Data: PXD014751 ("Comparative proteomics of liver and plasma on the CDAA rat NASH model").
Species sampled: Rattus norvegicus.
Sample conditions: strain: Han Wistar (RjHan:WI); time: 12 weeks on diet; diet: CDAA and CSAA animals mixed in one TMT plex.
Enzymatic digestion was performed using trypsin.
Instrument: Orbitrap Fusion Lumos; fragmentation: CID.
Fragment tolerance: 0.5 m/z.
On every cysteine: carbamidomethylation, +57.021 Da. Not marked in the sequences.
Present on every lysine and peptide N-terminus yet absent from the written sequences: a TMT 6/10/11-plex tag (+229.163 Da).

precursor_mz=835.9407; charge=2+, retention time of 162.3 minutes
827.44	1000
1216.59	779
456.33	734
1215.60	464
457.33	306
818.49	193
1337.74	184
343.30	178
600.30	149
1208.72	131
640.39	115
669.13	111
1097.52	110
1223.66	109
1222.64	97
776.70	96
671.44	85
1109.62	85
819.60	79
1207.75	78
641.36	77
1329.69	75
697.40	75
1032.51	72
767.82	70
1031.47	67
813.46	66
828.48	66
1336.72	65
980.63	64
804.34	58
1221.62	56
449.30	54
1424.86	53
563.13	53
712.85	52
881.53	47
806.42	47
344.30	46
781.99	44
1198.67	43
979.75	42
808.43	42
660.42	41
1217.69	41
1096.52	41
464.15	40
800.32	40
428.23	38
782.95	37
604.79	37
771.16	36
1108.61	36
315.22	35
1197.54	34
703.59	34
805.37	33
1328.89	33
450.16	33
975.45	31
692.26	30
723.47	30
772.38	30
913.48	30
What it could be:
#1 LLPSGPGQEVESQT: firm
Mods: only the fixed ones
Theoretical neutral mass: 1669.8726 Da
Precursor mass error: -3.4 ppm
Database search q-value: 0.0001
Observed mass: 1669.867 Da
Fragment annotation:
y4: 464.15
y6: 692.26
y10: 1031.47
y12: 1215.60
b1: 343.30
b2: 456.33
b4: 640.39
b5: 697.40
b9: 1108.61
b10: 1207.75
b11: 1336.72
y12-H2O: 1197.54
a1: 315.22
precursor-H2O++: 827.44
b2 isotope: 457.33